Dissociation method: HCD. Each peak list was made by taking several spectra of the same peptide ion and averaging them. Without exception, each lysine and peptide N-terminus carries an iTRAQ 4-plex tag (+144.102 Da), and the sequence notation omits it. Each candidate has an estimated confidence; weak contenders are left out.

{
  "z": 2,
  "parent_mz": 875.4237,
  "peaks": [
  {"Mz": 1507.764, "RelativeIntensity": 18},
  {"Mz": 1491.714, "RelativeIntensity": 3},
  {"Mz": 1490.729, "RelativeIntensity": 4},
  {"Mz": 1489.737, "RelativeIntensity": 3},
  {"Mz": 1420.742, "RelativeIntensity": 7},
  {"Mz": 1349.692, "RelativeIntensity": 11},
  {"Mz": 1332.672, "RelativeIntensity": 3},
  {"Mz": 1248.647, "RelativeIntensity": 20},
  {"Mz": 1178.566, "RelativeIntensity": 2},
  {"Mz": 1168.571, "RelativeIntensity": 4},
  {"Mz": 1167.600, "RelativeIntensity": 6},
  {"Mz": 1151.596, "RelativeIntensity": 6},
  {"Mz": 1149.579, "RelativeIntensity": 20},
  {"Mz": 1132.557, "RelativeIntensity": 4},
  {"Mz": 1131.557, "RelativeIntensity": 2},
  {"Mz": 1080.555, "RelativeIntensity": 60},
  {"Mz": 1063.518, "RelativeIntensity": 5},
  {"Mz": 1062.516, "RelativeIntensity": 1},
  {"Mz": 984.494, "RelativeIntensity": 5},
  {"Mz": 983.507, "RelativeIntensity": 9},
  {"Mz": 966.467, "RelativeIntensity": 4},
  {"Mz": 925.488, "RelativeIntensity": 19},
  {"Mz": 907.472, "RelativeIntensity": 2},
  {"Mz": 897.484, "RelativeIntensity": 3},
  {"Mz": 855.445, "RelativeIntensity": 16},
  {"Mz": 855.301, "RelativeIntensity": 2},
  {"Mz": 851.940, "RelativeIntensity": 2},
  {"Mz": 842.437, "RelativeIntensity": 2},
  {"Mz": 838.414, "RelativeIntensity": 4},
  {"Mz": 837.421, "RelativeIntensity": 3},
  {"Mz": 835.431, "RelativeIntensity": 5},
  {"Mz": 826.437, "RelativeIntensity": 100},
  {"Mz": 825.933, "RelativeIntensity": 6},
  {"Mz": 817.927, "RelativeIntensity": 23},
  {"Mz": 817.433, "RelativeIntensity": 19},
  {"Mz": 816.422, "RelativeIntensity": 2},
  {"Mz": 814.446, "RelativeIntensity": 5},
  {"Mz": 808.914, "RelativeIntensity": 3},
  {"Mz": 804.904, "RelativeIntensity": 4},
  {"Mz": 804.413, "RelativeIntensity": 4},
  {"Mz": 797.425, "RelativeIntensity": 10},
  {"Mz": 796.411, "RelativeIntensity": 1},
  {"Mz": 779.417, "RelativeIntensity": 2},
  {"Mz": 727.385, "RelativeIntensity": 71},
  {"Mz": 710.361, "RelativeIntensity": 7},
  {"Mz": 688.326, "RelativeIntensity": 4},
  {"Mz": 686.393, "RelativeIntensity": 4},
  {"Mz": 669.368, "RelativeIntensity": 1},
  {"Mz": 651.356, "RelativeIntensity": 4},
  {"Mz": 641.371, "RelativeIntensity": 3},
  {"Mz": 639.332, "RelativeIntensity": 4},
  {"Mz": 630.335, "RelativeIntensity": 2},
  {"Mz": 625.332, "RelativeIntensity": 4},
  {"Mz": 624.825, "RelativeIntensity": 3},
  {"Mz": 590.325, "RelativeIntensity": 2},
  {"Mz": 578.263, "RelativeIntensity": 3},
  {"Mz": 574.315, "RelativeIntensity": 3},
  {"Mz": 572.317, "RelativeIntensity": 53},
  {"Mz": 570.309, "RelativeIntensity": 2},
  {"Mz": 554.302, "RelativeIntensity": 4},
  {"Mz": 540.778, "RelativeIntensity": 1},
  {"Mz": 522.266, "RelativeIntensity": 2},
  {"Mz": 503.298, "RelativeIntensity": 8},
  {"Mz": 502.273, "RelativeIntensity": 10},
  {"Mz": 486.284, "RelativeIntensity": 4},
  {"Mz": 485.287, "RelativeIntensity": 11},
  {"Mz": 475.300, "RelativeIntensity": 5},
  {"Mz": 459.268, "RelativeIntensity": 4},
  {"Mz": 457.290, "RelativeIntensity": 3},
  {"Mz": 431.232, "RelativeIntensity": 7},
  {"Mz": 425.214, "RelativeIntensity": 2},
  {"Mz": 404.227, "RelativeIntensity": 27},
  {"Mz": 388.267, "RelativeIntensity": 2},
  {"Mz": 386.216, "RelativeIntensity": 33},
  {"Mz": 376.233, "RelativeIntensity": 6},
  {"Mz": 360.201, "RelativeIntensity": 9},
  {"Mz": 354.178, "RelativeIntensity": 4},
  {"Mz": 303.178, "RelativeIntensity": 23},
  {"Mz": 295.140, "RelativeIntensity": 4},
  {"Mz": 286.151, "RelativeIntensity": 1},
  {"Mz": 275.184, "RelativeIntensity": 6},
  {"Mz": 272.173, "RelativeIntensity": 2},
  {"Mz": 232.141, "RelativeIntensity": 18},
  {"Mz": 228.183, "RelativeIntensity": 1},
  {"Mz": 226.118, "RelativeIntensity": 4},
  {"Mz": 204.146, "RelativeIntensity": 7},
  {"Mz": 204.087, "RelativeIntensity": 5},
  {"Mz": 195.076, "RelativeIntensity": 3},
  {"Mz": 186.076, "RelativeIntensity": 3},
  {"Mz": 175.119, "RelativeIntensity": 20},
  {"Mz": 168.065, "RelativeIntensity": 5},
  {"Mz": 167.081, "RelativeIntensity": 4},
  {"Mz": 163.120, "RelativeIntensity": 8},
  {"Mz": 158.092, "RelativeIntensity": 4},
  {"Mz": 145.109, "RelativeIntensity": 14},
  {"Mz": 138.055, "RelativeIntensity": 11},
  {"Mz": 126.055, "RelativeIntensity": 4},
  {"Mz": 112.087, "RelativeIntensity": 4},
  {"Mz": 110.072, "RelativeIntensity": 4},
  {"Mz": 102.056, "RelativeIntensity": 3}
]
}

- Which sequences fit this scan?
  SATVS[+79.9663]PQQPQAQQR, 0.99

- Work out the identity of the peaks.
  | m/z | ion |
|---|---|
| 826.437 | precursor-98^2+ |
| 727.385 | y6 |
| 1080.555 | y9 |
| 572.317 | b5-98 |
| 386.216 | b3-18 |
| 404.227 | b3 |
| 303.178 | b2 |
| 1149.579 | y10-98 |
| 175.119 | y1 |
| 1248.647 | y11-98 |
| 925.488 | b8-98 |
| 232.141 | b1 |
| 855.445 | y7 |
| 145.109 | tag ion |
| 485.287 | b4-18 |
| 1349.692 | b12-98 |
| 797.425 | b7-98 |
| 502.273 | y4 |
| 983.507 | y8 |
| 503.298 | b4 |
| 1420.742 | y13-98 |
| 204.146 | a1 |
| 431.232 | y3 |
| 710.361 | y6-17 |
| 376.233 | a3 |
| 275.184 | a2 |
| 475.300 | a4 |
| 984.494 | y8 isotope |
| 226.118 | internal-PQ |
| 838.414 | y7-17 |
| 486.284 | b4-18 isotope |
| 112.087 | imm. R-17 |
| 966.467 | y8-17 |
| 354.178 | internal-PQQ |
| 158.092 | y1-17 |
| 625.332 | y11-98^2+ isotope |
| 624.825 | y11-98^2+ |
| 630.335 | y5 |
| 425.214 | internal-QPQA |
| 286.151 | y2-17 |
| 540.778 | y9^2+ |
| 669.368 | b6-98 |

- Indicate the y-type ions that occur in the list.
  y1, y3, y4, y5, y6, y7, y8 and y9.

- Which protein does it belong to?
  Sorbin and SH3 domain-containing protein 1 (Sorbs1, Q62417), residues 1205 to 1218.

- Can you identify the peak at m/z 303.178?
  For m/z 303.178, the assignment is b2: the first 2 residues (SA), charge 1+.

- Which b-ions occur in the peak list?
  b1, b2, b3 and b4.